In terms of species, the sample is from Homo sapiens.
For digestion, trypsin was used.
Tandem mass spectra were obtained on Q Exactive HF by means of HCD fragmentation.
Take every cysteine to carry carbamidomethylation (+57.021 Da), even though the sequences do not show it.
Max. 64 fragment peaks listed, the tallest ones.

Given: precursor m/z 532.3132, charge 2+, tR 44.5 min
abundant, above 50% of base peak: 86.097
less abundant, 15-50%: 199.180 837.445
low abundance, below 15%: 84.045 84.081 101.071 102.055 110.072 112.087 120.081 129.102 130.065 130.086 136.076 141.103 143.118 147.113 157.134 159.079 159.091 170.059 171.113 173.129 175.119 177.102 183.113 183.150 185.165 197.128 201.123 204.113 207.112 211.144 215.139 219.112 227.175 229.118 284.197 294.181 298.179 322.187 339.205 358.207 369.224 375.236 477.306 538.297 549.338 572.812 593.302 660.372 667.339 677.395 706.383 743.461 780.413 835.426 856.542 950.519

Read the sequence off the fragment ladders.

The 2+ precursor ion, m/z 532.3132, has neutral mass 1062.612 Da.

For the y series, read from the C-terminus and start from water plus a proton (19.018):
y1 175.119: +156.101 = R
y3 375.236: +200.117 = a gap, perhaps L/I + S, or T + V
y4 538.297: +163.061 = Y
y5 667.339: +129.042 = E
y6 780.413: +113.074 = L/I
y7 837.445: +57.032 = G
y8 950.519: +113.074 = L/I
Delta mass, final y ion to intact peptide (MH+): 113.10 = L/I

b series from the N-terminal end, starting value H+ (1.007):
b2 227.175: +226.168 = tentatively L/I + L/I
b3 284.197: +57.022 = G

That gives LLGLEY[200.117]R; these steps do not settle the rest. I and L are not distinguished.

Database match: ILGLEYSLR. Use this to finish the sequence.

200.117 Da is SL, whose residues add up to 200.116.
Peptide mass: 1062.607 Da (calculated).

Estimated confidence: confident
Fragment ions: 175.119 y1 +R | 375.236 y3 +SL | 538.297 y4 +Y | 667.339 y5 +E | 780.413 y6 +L | 837.445 y7 +G | 950.519 y8 +L | 227.175 b2 +IL | 284.197 b3 +G | 358.207 y3-NH3 | 199.180 a2 | 143.118 int LG-CO | 171.113 int LG | 173.129 int SL-CO | 183.113 int SL-H2O | 201.123 int SL | 84.045 E-H2O immonium | 86.097 L/I immonium | 102.055 E immonium | 112.087 R-NH3 immonium | 136.076 Y immonium